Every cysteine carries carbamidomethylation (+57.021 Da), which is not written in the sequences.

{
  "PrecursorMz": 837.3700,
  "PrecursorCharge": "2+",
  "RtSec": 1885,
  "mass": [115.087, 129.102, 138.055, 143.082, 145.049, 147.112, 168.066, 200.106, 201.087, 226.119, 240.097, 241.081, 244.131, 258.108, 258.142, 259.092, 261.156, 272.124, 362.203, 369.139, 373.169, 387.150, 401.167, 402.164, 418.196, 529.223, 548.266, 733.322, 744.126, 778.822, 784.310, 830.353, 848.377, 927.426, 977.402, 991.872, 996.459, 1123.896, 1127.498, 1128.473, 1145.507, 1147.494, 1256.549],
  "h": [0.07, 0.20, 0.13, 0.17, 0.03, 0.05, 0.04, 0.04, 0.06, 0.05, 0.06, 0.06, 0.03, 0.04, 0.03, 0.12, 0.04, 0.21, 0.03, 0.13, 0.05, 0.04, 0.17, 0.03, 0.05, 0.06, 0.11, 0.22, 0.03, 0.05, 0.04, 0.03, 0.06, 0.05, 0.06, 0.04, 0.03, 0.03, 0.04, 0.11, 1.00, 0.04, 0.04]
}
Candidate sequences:
1. AAEEQPAEDGQGETNK, 99%
Mods: none
Error: +4.7 ppm
From protein: Translocation protein SEC63 homolog (SEC63, Q9UGP8)
Protein positions: 491-506
Taxon: Homo sapiens
Observed mass: 1672.725 Da
Stretches of unproven order: P6-E8, D9-Q11, G12-E13
Fragment assignments: {"115.087": "a2", "129.102": "y1-H2O", "143.082": "b2", "147.112": "y1", "201.087": "internal AE", "226.119": "internal QP", "240.097": "internal EQ-H2O", "241.081": "internal EE-H2O", "244.131": "a3", "258.108": "internal EQ", "259.092": "internal EE", "261.156": "y2", "272.124": "b3", "362.203": "y3", "369.139": "internal EEQ-H2O", "373.169": "a4", "387.150": "internal EEQ", "401.167": "b4", "402.164": "internal GETN", "529.223": "b5", "548.266": "y5", "848.377": "y8", "1127.498": "y11-H2O", "1128.473": "y11-NH3", "1145.507": "y11", "1256.549": "y12-NH3"}

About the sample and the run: Sample from Homo sapiens. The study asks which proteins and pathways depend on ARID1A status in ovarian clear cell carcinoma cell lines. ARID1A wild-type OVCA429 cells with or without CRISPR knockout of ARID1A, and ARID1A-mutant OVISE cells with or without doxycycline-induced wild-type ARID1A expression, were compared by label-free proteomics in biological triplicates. Sample details: strain: OVISE; material: cultured cells; genotype: ARID1A mutant with tet-inducible wild-type ARID1A; treatment: vehicle (DMSO); time: 96 h; medium: RPMI 1640 with 10% fetal calf serum. How were the ions fragmented? By HCD.